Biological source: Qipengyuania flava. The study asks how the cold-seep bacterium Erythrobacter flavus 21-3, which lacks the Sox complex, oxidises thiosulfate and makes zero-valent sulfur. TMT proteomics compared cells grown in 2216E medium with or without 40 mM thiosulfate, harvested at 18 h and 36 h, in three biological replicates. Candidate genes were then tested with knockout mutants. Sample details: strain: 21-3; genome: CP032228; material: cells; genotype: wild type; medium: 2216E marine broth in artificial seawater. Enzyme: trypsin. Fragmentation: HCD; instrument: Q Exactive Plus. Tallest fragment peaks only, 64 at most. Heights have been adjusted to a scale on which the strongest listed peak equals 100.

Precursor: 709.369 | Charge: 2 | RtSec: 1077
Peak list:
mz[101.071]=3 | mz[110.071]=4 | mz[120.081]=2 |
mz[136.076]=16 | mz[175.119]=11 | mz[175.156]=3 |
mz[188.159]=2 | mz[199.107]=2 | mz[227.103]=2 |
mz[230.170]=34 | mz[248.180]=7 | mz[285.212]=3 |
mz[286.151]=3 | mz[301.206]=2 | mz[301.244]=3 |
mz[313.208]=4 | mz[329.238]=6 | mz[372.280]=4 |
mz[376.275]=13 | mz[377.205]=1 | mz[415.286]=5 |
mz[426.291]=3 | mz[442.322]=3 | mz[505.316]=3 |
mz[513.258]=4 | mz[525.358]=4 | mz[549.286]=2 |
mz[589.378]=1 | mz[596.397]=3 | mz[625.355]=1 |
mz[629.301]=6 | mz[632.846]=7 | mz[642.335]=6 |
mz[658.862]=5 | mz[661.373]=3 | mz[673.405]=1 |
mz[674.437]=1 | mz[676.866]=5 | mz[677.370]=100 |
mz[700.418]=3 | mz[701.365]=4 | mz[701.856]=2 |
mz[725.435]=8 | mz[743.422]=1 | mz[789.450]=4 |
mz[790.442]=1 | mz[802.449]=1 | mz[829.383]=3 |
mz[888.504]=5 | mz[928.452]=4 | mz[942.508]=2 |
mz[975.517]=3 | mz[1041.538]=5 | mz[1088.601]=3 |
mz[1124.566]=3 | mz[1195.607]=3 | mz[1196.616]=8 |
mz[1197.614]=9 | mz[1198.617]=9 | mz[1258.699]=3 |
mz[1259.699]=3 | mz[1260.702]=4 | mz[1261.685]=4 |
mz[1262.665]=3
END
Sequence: (+229.16)-M(+15.99)LVAEYYQR
Est. probability: 0.90
Elemental formula: C61[13C]4H101N14[15N]O18S
Monoisotopic mass: 1416.7274 Da
Cleavages seen: 5 of 8
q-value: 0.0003
Marked peaks:
mz,ion
175.119,y1
629.301,y4
829.383,y6
928.452,y7
1041.538,y8
377.205,b1
286.151,y2-NH3
426.291,b2-CH4SO
525.358,b3-CH4SO
596.397,b4-CH4SO
725.435,b5-CH4SO
888.504,b6-CH4SO
677.370,p-CH4SO++
101.071,Imm-Q
136.076,Imm-Y
230.170,tag ion